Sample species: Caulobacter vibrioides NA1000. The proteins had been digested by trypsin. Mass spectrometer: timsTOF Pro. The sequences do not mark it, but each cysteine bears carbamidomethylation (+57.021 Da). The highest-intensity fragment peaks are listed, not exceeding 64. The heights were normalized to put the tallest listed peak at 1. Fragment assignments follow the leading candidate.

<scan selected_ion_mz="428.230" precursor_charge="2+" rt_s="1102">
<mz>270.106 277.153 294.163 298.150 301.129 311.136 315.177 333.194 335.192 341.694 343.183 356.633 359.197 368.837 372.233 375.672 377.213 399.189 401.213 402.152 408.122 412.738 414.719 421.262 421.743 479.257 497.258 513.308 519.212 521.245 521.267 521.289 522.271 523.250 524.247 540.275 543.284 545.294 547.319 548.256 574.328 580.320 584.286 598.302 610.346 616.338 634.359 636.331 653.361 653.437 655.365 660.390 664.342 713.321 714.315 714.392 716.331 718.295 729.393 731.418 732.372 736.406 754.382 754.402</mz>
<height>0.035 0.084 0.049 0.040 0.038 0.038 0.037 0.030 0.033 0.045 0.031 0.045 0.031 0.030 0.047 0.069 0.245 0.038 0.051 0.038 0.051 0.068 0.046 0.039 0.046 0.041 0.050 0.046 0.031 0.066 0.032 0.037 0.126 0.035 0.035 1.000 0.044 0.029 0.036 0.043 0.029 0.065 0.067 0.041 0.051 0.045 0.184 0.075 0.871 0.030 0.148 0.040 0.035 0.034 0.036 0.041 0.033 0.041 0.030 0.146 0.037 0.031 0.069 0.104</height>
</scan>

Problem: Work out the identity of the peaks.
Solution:
377.213	y3 +TTR
540.275	y4 +Y
653.361	y5 +L
754.402	y6 +T
359.197	y3-H2O
522.271	y4-H2O
523.250	y4-NH3
636.331	y5-NH3
736.406	y6-H2O
277.153	int LY

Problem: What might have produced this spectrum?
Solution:
#1 TTLYTTR, probability 95%